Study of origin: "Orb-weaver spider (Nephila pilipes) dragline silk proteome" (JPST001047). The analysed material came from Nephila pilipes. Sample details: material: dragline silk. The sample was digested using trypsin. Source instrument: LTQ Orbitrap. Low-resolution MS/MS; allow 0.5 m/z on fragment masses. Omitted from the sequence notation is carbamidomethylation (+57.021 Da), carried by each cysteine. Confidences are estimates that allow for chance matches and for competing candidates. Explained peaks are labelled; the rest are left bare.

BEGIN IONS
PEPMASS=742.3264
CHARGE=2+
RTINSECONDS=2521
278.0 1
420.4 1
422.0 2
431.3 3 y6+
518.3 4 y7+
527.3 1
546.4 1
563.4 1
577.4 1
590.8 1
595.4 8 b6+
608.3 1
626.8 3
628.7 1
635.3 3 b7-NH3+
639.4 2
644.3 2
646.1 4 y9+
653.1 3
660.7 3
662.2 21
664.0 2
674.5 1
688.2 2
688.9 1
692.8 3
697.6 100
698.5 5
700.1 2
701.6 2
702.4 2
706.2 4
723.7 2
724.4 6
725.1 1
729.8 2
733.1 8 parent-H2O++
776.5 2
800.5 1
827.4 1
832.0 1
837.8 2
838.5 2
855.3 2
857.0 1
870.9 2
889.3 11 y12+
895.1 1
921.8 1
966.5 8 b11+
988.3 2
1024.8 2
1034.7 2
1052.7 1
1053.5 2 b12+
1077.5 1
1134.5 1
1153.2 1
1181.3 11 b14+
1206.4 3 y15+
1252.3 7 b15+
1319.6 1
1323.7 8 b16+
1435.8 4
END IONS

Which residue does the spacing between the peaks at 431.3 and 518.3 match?
A residue mass of 87.0, that of serine (S), matches the observed gap of 87.0.

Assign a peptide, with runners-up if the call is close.
1) GYGPGYGGEGASGAAAAA: 99%